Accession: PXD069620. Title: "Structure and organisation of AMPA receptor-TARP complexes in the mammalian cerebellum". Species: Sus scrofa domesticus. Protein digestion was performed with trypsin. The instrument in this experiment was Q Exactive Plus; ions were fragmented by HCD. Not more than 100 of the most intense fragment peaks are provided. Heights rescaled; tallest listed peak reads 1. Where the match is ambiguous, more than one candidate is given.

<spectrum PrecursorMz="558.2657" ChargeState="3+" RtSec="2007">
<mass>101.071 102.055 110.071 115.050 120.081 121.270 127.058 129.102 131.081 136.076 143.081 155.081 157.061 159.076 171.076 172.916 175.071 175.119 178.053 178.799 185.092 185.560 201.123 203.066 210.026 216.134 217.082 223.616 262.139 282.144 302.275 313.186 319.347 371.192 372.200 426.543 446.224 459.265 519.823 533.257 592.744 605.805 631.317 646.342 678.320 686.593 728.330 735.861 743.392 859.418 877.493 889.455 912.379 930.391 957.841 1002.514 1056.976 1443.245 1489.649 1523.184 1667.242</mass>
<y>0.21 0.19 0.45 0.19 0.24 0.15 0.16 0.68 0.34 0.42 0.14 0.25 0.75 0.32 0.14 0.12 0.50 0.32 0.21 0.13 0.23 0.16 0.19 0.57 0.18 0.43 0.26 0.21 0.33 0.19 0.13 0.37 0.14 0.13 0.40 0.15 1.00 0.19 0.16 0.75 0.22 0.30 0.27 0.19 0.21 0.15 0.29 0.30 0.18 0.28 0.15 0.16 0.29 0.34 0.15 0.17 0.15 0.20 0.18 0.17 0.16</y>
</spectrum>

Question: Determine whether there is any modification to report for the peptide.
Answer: No modification to report.

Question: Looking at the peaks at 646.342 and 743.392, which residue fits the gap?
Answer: The gap is 97.050, which matches proline (P), residue mass 97.053.

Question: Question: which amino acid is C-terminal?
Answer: Aspartate (D).

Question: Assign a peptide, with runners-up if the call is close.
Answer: SDPYHATTGPLSPSKD (confidence 0.99)

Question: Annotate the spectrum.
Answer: H immonium 110.071 | Y immonium 136.076 | a2 175.071 | b2 203.066 | y4++ 223.616 | y2 262.139 | internal-PSK 313.186 | y7++ 372.200 | y4 446.224 | y5 533.257 | y12++ 605.805 | y6 646.342 | y14++ 735.861 | y7 743.392 | b9-H2O 912.379 | b9 930.391 | y10 1002.514

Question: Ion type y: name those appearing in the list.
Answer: y2, y4, y5, y6, y7, y10, y12 and y14.

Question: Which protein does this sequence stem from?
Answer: Gap junction alpha-1 protein (GJA1, Q29101), residues 244 to 259; number of other genes with the same peptide: 1.